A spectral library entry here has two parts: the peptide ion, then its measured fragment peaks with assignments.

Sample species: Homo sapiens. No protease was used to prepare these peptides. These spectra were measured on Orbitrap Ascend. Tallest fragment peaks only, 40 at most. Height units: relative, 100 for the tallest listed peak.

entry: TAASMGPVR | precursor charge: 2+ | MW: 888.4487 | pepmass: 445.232
129.102=6 132.102=5 145.097=43[a2] 149.045=19 159.076=2[int AS]
163.061=2 173.092=17[b2] 175.119=4[y1] 189.087=4 201.123=3
223.064=3 225.043=4 226.119=2[b3-H2O] 244.129=5[b3] 247.129=3
324.987=7 341.018=93 342.997=3 354.215=3[y3-NH3] 359.029=64
371.240=5[y3] 373.045=3 399.060=3 411.234=3[y4-NH3] 412.184=3
428.262=26[y4] 429.089=13 447.232=4 541.281=5 559.303=23[y5]
574.331=3 625.295=2 646.335=48[y6] 672.378=7 686.311=7
699.362=6[y7-H2O] 717.372=100[y7] 757.354=15 788.410=8[y8] 825.366=5
ID confidence: high

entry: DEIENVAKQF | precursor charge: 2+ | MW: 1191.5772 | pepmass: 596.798
120.081=27[immonium F] 129.102=26 136.075=26 152.057=17 166.086=26[y1]
188.071=18 189.087=12 197.129=12 200.140=10[int AK] 214.156=11
215.139=12[int EI-CO] 217.082=63[a2] 243.134=15[int EI] 245.077=68[b2] 276.135=24[y2-H2O]
277.118=32[y2-NH3] 294.146=13[y2] 357.069=14 358.161=11[b3] 401.288=10
422.240=20[y3] 476.247=15[y4-NH3] 493.278=24[y4] 496.289=11 569.340=11
659.374=17 689.362=18[y6-NH3] 700.319=26[b6] 706.391=26[y6] 771.357=11[b7]
786.408=18 788.415=19 818.409=19[y7-NH3] 835.436=39[y7] 899.496=24
948.520=17[y8] 951.480=41 1027.512=26[b9] 1028.532=20 1174.613=100
ID confidence: high

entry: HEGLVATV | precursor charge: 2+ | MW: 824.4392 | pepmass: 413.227
110.071=3[immonium H] 118.086=2[y1] 125.000=2 135.035=1 159.077=2
169.097=1 169.133=1 173.092=2 173.129=1 184.073=100
201.088=1 201.124=1[y2-H2O] 205.119=1 219.134=4[y2] 229.119=1
267.109=3[b2] 272.161=3[y3-H2O] 313.144=1 324.131=2[b3] 327.203=1
335.149=1 353.182=2 359.149=2 373.208=2 377.163=2
381.218=1 395.154=2 395.204=2 409.219=3[a4] 437.214=5[b4]
454.267=2 508.288=2[a5] 536.284=8[b5] 537.314=1 579.325=2[a6]
607.320=9[b6] 690.358=3[b7-H2O] 708.365=1[b7] 709.388=2 807.437=3
ID confidence: high

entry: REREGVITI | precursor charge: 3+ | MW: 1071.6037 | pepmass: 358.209
132.102=11[y1] 187.145=4 215.140=2[y2-H2O] 233.150=6[y2] 323.150=2
355.684=1[b6-NH3++] 363.705=8 420.247=3 442.251=3[b3] 448.260=2
448.753=3 543.291=4 554.269=2[b4-NH3] 571.290=7[b4] 600.322=3[a5]
609.270=2 611.291=12[b5-NH3] 628.319=24[b5] 640.343=4 668.337=3
682.364=14 699.390=78[a6] 710.359=18[b6-NH3] 727.386=62[b6] 744.412=4
753.425=3 765.407=2 795.452=7 812.476=100[a7] 823.444=3[b7-NH3]
824.476=3 840.470=47[b7] 853.501=2 854.473=2 869.496=9
897.495=19 906.482=3 913.522=58[a8] 923.507=45[b8-H2O] 941.518=20[b8]
ID confidence: high